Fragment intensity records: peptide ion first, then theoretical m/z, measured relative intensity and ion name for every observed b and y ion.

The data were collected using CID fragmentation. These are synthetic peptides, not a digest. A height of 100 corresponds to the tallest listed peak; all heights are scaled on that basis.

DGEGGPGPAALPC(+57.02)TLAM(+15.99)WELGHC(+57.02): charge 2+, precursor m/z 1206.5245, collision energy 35
373.129: 2 "y3"
486.213: 3 "y4"
513.194: 1 "b6"
570.215: 2 "b7"
615.255: 3 "y5"
667.268: 1 "b8"
738.305: 4 "b9"
801.335: 7 "y6"
802.357: 2 "y13++"
809.342: 10 "b10"
873.394: 1 "y15++"
921.920: 1 "y16++"
922.427: 35 "b11"
948.370: 8 "y7"
950.431: 2 "y17++"
998.958: 35 "y18++"
1019.407: 15 "y8"
1019.479: 15 "b12"
1027.468: 13 "y19++"
1055.979: 12 "y20++"
1117.504: 11 "b22++"
1120.500: 5 "y21++"
1132.491: 9 "y9"
1149.011: 16 "y22++"
1179.510: 11 "b13"
1233.539: 5 "y10"
1280.558: 2 "b14"
1393.570: 8 "y11"
1393.642: 8 "b15"
1464.679: 3 "b16"
1490.623: 100 "y12"
1603.707: 19 "y13"
1611.714: 3 "b17"
1674.744: 8 "y14"
1745.781: 1 "y15"
1797.793: 2 "b18"
1842.834: 5 "y16"
1899.855: 1 "y17"
1926.836: 2 "b19"
1996.908: 1 "y18"

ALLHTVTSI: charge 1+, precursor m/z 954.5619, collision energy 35
298.213: 1 "b3"
320.182: 2 "y3"
419.250: 1 "y4"
435.271: 22 "b4"
520.298: 1 "y5"
536.319: 38 "b5"
635.388: 100 "b6"
657.357: 33 "y6"
736.435: 60 "b7"
770.441: 21 "y7"
823.467: 64 "b8"
883.525: 1 "y8"

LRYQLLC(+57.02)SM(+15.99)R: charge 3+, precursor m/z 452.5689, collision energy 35
175.119: 1 "y1"
205.097: 1 "y3++"
217.132: 1 "b3++"
270.192: 1 "b2"
281.161: 2 "b4++"
285.112: 13 "y4++"
322.154: 2 "y2"
337.703: 20 "b5++"
341.654: 12 "y5++"
394.245: 100 "b6++"
398.196: 3 "y6++"
409.186: 20 "y3"
433.256: 2 "b3"
462.225: 1 "y7++"
474.260: 17 "b7++"
517.776: 1 "b8++"
543.757: 2 "y8++"
561.314: 7 "b4"
569.217: 100 "y4"
591.294: 1 "b9++"
621.808: 1 "y9++"
674.398: 28 "b5"
682.301: 13 "y5"
787.482: 7 "b6"
795.385: 1 "y6"
947.513: 1 "b7"

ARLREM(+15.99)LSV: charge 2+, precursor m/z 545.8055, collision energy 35
205.118: 8 "y2"
228.146: 12 "b2"
249.169: 1 "b4++"
313.690: 9 "b5++"
318.202: 4 "y3"
341.230: 11 "b3"
387.208: 7 "b6++"
432.236: 36 "y7++"
465.238: 16 "y4"
487.266: 100 "b8++"
497.331: 34 "b4"
510.287: 15 "y8++"
594.280: 2 "y5"
626.373: 4 "b5"
750.381: 2 "y6"
773.409: 3 "b6"
863.466: 13 "y7"
886.493: 1 "b7"
973.525: 2 "b8"

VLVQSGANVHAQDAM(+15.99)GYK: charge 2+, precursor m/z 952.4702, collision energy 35
310.176: 2 "y2"
312.228: 3 "b3"
367.198: 10 "y3"
440.287: 8 "b4"
503.277: 1 "b10++"
514.233: 8 "y4"
518.729: 1 "y9++"
527.319: 7 "b5"
538.796: 2 "b11++"
568.264: 2 "y10++"
585.270: 40 "y5"
625.285: 5 "y11++"
655.377: 5 "b7"
660.339: 2 "b13++"
689.314: 6 "y13++"
695.857: 1 "b14++"
700.297: 28 "y6"
732.830: 17 "y14++"
769.375: 17 "b15++"
769.420: 17 "b8"
796.860: 15 "y15++"
797.886: 4 "b16++"
828.356: 24 "y7"
846.394: 56 "y16++"
868.489: 42 "b9"
879.417: 8 "b17++"
899.393: 66 "y8"
902.936: 14 "y17++"
1005.548: 46 "b10"
1036.452: 100 "y9"
1076.585: 31 "b11"
1135.520: 24 "y10"
1204.643: 31 "b12"
1249.563: 40 "y11"
1319.670: 77 "b13"
1320.600: 30 "y12"
1377.622: 38 "y13"
1390.707: 15 "b14"
1464.654: 37 "y14"
1537.743: 16 "b15"
1592.712: 8 "y15"
1594.764: 4 "b16"
1757.828: 3 "b17"

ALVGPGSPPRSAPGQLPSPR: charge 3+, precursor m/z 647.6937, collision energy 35
185.128: 1 "b2"
272.172: 1 "y2"
284.197: 4 "b3"
285.174: 1 "y5++"
341.218: 6 "b4"
349.203: 1 "y6++"
359.204: 1 "y3"
426.240: 6 "y8++"
438.271: 1 "b5"
456.257: 5 "y4"
461.759: 1 "y9++"
495.293: 1 "b6"
510.285: 1 "b11++"
545.804: 13 "b12++"
569.341: 1 "y5"
582.325: 6 "b7"
583.325: 2 "y11++"
594.330: 1 "b13++"
622.841: 1 "b14++"
631.852: 1 "y12++"
679.377: 1 "b8"
680.378: 39 "y13++"
686.870: 1 "b15++"
697.399: 1 "y6"
723.894: 10 "y14++"
743.412: 5 "b16++"
752.405: 5 "y15++"
754.421: 1 "y7"
776.430: 1 "b9"
791.939: 1 "b17++"
800.931: 47 "y16++"
829.442: 100 "y17++"
835.455: 1 "b18++"
851.473: 12 "y8"
878.976: 31 "y18++"
883.981: 1 "b19++"
922.510: 1 "y9"
932.531: 1 "b10"
935.518: 1 "y19++"
1009.543: 1 "y10"
1019.563: 1 "b11"
1090.600: 3 "b12"

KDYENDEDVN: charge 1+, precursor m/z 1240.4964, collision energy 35
407.193: 1 "b3"
476.199: 1 "y4"
536.235: 3 "b4"
591.226: 1 "y5"
650.278: 2 "b5"
705.269: 1 "y6"
765.305: 20 "b6"
834.311: 1 "y7"
894.348: 12 "b7"
997.375: 4 "y8"
1009.375: 64 "b8"
1108.443: 100 "b9"
1112.401: 1 "y9"

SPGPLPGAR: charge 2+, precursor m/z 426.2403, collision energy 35
175.119: 2 "y1"
185.092: 15 "b2"
200.619: 4 "y4++"
242.114: 12 "b3"
246.156: 1 "y2"
257.161: 5 "y5++"
303.178: 3 "y3"
305.687: 12 "y6++"
334.198: 59 "y7++"
339.166: 1 "b4"
382.724: 60 "y8++"
400.230: 100 "y4"
452.250: 8 "b5"
513.314: 12 "y5"
549.303: 1 "b6"
606.325: 1 "b7"
610.367: 33 "y6"
667.389: 53 "y7"
677.362: 1 "b8"
764.441: 4 "y8"

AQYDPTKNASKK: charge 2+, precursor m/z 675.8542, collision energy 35
200.103: 11 "b2"
275.208: 3 "y2"
362.240: 3 "y3"
363.166: 6 "b3"
433.277: 4 "y4"
437.261: 22 "y8++"
459.719: 1 "b8++"
478.193: 21 "b4"
494.775: 4 "y9++"
495.238: 4 "b9++"
538.754: 1 "b10++"
547.320: 12 "y5"
575.246: 1 "b5"
576.306: 40 "y10++"
602.801: 5 "b11++"
640.336: 7 "y11++"
776.462: 3 "y7"
804.389: 3 "b7"
873.515: 100 "y8"
918.432: 3 "b8"
988.542: 23 "y9"
989.469: 21 "b9"
1076.501: 17 "b10"
1151.605: 27 "y10"
1204.596: 19 "b11"